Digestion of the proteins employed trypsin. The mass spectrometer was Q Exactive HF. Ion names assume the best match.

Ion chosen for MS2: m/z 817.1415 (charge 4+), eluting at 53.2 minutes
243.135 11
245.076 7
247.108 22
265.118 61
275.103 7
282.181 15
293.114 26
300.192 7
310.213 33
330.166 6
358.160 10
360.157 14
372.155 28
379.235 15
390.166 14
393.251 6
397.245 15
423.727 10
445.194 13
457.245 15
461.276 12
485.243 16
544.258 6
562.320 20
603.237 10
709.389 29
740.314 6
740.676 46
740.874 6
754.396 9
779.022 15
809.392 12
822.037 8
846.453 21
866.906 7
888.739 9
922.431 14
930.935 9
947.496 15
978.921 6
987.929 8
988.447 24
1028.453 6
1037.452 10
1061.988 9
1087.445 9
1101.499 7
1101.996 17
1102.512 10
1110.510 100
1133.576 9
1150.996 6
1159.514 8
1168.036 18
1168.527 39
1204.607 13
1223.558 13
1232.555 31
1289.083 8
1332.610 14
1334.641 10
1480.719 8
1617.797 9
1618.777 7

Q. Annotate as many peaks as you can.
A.
| m/z | ion |
|---|---|
| 461.28 | y4 |
| 562.32 | y5 +T |
| 709.39 | y6 +F |
| 846.45 | y7 +H |
| 423.73 | y7++ |
| 947.50 | y8 +T |
| 1133.58 | y9 +W |
| 1204.61 | y10 +A |
| 1480.72 | y12 +FE |
| 740.87 | y12++ |
| 1617.80 | y13 +H |
| 809.39 | y13++ |
| 866.91 | y14++ +D |
| 930.94 | y15++ +Q |
| 988.45 | y16++ +D |
| 1061.99 | y17++ +F |
| 1110.51 | y18++ +P |
| 740.68 | y18+++ |
| 1168.04 | y19++ +D |
| 779.02 | y19+++ |
| 1232.56 | y20++ +E |
| 822.04 | y20+++ |
| 1289.08 | y21++ +I |
| 1332.61 | y22++ +S |
| 888.74 | y22+++ |
| 293.11 | b2 +EY |
| 390.17 | b3 +P |
| 922.43 | y15-NH3++ |
| 1101.50 | y18-H2O++ |
| 1102.00 | y18-NH3++ |
| 1159.51 | y19-NH3++ |
| 1223.56 | y20-H2O++ |
| 275.10 | b2-H2O |
| 372.16 | b3-H2O |
| 485.24 | b4-H2O |
| 1151.00 | b19-H2O++ |
| 265.12 | a2 |
| 243.14 | IE internal |
| 245.08 | ED internal |
| 282.18 | IVS-H2O internal |
| 300.19 | IVS internal |
| 310.21 | PIV internal |
| 330.17 | SIE internal |
| 358.16 | IED internal |
| 360.16 | DPF internal |
| 397.25 | PIVS internal |
| 445.19 | SIED internal |

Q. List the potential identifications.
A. EYPIVSIEDPFDQDHFEAWTHFTSQVK (confident)

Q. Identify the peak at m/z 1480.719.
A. The signal at m/z 1480.719 is annotated y12: the last 12 residues (FEAWTHFTSQVK), charge 1+.

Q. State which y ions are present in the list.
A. y4, y5, y6, y7, y8, y9, y10, y12, y13, y14, y15, y16, y17, y18, y19, y20, y21 and y22.

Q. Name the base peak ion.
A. m/z 1110.510 is labelled y18++, which refers to the last 18 residues (PFDQDHFEAWTHFTSQVK), charge 2+.

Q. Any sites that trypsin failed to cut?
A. No.